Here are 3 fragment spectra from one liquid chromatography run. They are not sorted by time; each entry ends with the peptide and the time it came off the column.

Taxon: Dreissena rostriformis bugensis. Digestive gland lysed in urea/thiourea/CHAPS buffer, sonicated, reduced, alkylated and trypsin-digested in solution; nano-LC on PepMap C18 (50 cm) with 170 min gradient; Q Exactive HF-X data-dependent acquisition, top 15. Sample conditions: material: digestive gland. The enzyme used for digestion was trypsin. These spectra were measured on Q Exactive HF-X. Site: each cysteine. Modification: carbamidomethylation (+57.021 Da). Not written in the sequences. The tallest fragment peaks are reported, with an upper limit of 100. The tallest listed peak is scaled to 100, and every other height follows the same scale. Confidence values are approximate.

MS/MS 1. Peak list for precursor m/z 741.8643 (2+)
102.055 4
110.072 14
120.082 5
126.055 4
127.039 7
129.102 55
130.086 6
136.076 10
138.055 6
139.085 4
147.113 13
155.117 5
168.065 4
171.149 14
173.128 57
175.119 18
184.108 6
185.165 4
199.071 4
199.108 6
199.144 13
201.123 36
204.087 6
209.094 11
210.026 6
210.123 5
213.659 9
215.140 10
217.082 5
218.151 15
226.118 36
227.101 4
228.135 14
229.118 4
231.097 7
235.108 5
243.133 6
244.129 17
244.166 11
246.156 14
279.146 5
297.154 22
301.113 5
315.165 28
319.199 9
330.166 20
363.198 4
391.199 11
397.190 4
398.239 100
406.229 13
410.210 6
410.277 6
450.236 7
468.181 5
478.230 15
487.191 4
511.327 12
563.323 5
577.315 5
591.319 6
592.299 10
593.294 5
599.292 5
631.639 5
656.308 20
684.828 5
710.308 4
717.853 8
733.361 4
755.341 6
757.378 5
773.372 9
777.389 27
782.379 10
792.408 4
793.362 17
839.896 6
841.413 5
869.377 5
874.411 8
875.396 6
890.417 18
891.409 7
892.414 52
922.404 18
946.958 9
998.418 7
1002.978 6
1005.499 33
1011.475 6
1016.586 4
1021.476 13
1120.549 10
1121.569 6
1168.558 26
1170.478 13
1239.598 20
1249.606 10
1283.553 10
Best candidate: DKAYIN(+0.98)GQWTSAK
Est. probability: 0.98
Ion assignments: 129.102 is y1-H2O; 892.414 is y8; 201.123 is y2-NH3; 226.118 is b2-H2O; 1005.499 is y9; 315.165 is b3; 777.389 is y7; 1168.558 is y10; 297.154 is b3-H2O; 1239.598 is y11; 244.129 is b2; 218.151 is y2; 478.230 is b4; 406.229 is y4; 147.113 is y1; 136.076 is imm Y; 891.409 is b8; 450.236 is a4; 130.086 is y1-NH3; 591.319 is b5; 875.396 is y8-NH3; 301.113 is N(+0.98)GQ internal; 227.101 is b2-NH3; 487.191 is N(+0.98)GQW internal
Eluted at 62.8 min

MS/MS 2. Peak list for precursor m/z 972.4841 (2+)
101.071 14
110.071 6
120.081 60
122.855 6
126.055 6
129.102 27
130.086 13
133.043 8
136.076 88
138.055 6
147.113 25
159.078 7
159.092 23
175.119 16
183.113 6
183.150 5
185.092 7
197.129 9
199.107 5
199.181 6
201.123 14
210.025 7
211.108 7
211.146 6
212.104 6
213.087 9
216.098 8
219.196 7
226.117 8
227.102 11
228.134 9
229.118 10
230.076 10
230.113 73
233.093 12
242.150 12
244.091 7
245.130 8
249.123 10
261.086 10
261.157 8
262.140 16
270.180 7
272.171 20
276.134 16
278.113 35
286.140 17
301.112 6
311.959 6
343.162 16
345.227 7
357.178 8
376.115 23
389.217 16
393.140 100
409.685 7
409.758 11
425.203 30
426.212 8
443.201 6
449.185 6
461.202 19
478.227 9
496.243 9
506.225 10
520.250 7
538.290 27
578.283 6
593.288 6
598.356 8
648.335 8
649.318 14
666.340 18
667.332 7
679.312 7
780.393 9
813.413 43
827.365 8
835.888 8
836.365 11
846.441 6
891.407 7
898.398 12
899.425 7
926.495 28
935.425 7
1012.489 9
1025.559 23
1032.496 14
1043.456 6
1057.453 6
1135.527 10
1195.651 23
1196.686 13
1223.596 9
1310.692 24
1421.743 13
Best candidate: YNDLQDGLVIFQLYDK
Est. probability: 0.90
Ion assignments: 393.140 is b3; 136.076 is imm Y; 120.081 is imm F; 813.413 is y6; 278.113 is b2; 425.203 is y3; 926.495 is y7; 538.290 is y4; 129.102 is y1-H2O; 147.113 is y1; 1310.692 is y11; 376.115 is b3-NH3; 1195.651 is y10; 1025.559 is y8; 666.340 is y5; 286.140 is DGL internal; 262.140 is y2; 343.162 is NDL internal; 389.217 is IFQ internal; 276.134 is FQ internal; 649.318 is y5-NH3; 101.071 is imm Q; 201.123 is DL-CO internal; 1421.743 is y12-NH3; 130.086 is y1-NH3; 242.150 is LQ internal; 229.118 is DL internal; 506.225 is b4; 261.086 is b2-NH3; 230.076 is ND internal; 478.227 is a4; 216.098 is QD-CO internal; 261.157 is IF internal; 648.335 is y5-H2O; 357.178 is DLQ internal; 270.180 is GLV internal; 244.091 is QD internal; 301.112 is QDG internal
Eluted at 157.7 min

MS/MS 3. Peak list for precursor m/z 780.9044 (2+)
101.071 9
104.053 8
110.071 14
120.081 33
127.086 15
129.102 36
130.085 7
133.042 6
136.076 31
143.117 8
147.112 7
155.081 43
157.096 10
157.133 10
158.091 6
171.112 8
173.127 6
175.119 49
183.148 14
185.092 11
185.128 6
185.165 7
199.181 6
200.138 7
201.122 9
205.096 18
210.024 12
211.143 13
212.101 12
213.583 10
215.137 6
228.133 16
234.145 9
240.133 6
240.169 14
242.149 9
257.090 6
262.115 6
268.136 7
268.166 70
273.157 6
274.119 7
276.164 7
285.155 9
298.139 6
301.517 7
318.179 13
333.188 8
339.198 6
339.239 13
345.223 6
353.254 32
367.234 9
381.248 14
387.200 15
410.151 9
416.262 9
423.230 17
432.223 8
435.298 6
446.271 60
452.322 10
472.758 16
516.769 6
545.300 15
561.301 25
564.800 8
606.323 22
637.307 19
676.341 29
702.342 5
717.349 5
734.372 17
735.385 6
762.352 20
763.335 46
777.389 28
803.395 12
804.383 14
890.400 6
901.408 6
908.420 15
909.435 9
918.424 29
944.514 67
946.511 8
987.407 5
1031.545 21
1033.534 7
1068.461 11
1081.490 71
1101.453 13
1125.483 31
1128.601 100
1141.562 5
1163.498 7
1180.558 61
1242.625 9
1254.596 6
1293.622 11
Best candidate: GPLIVYNQDN(+0.98)GLTR
Est. probability: 0.99
Ion assignments: 1081.490 is y9; 268.166 is b3; 1180.558 is y10; 446.271 is y4; 175.119 is y1; 155.081 is b2; 353.254 is a4; 136.076 is imm Y; 918.424 is y8; 561.301 is y5; 127.086 is a2; 240.169 is a3; 804.383 is y7; 381.248 is b4; 101.071 is imm Q; 276.164 is y2; 158.091 is y1-NH3; 901.408 is y8-NH3
Eluted at 90.8 min